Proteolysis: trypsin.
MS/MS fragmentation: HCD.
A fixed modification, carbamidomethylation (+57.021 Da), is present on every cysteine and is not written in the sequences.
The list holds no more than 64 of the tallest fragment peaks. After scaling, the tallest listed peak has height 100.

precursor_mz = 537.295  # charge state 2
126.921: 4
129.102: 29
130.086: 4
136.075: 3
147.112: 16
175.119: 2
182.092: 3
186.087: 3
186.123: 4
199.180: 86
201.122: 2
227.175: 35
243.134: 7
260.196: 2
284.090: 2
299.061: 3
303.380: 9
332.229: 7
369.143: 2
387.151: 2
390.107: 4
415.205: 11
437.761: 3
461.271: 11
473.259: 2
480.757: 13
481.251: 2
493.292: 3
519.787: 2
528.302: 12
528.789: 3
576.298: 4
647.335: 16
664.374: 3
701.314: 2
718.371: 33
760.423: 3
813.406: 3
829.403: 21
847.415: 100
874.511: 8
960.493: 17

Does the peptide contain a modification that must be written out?
No, nothing to report.

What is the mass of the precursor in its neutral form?
Using (m/z − 1.00728) × 2, the mass is 1072.575 Da.

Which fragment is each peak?
147.112  y1
332.229  y3
461.271  y4
576.298  y5
647.335  y6
718.371  y7
847.415  y8
960.493  y9
480.757  y9(2+)
227.175  b2
129.102  y1-H2O
130.086  y1-NH3
829.403  y8-H2O
415.205  y8-H2O(2+)
199.180  a2
186.123  internal GK
243.134  internal LE
387.151  internal EAAD

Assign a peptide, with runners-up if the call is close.
LLEAADEGKK (very strong)

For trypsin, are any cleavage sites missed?
Missed after K9; count 1.

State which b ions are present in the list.
b2.

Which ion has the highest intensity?
The signal at m/z 847.415 corresponds to y8, namely the last 8 residues (EAADEGKK), charge 1+.

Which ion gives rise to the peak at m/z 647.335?
The ion y6 gives the peak at m/z 647.335; it corresponds to the last 6 residues (ADEGKK), charge 1+.